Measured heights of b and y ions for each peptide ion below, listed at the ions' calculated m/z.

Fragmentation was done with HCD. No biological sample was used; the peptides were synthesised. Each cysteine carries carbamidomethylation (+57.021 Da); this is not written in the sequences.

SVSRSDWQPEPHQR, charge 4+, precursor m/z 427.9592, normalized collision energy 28
(175.119,4.08) (y1)
(187.108,17.76) (b2)
(215.624,0.22) (b4^2)
(220.622,3.11) (y3^2)
(255.133,3.19) (y6^3)
(269.148,38.53) (y4^2)
(303.178,6.00) (y2)
(333.670,0.30) (y5^2)
(359.846,0.28) (y8^3)
(382.196,49.24) (y6^2)
(409.693,2.71) (b7^2)
(440.236,8.47) (y3)
(473.723,2.03) (b8^2)
(479.232,0.94) (y11^3)
(508.243,35.13) (y12^3)
(522.249,1.82) (b9^2)
(537.289,100.00) (y4)
(541.266,2.82) (y13^3)
(632.300,33.79) (b6)
(666.332,6.74) (y5)
(763.385,48.58) (y6)
(818.379,8.47) (b7)
(946.438,2.91) (b8)

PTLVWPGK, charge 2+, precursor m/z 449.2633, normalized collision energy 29
(147.113,10.71) (y1)
(199.108,23.10) (b2)
(204.134,9.64) (y2)
(301.187,100.00) (y3)
(312.192,11.82) (b3)
(411.260,9.38) (b4)
(487.266,30.15) (y4)
(586.335,12.55) (y5)
(597.340,6.03) (b5)
(694.392,0.57) (b6)
(699.419,27.81) (y6)
(800.466,34.40) (y7)

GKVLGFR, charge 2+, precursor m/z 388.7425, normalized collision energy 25
(175.119,4.72) (y1)
(186.124,41.24) (b2)
(285.192,17.05) (b3)
(322.187,1.78) (y2)
(360.232,2.51) (y6^2)
(379.209,28.32) (y3)
(398.276,5.88) (b4)
(492.293,70.02) (y4)
(591.361,100.00) (y5)